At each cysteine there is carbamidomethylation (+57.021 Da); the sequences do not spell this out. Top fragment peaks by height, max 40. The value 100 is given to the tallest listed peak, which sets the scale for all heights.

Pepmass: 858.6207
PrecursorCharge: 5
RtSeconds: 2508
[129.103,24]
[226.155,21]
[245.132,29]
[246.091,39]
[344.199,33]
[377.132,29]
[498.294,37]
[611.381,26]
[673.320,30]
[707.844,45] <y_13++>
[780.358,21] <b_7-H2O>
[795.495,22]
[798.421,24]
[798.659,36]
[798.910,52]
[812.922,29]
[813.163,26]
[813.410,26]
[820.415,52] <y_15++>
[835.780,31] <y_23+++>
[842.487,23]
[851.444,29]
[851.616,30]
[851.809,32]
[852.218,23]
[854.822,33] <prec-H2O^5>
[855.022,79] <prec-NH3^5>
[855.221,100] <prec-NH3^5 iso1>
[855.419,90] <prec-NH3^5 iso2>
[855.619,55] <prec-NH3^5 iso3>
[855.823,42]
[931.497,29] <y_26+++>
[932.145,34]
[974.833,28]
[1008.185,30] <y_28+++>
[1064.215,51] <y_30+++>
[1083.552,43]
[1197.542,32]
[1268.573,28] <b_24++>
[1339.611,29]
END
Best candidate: EPKDEAQNEGPATESEAPLKEDGLLPKPLSSGGEEEEKPR at M+1, probability 0.50; EPKDEAQN(deam)EGPATESEAPLKEDGLLPKPLSSGGEEEEKPR, probability 0.05
The extra dalton could be deamidation or an isotope peak.

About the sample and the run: Sample from Homo sapiens. The peptides come from proteins digested with trypsin. Method used for fragmentation: HCD.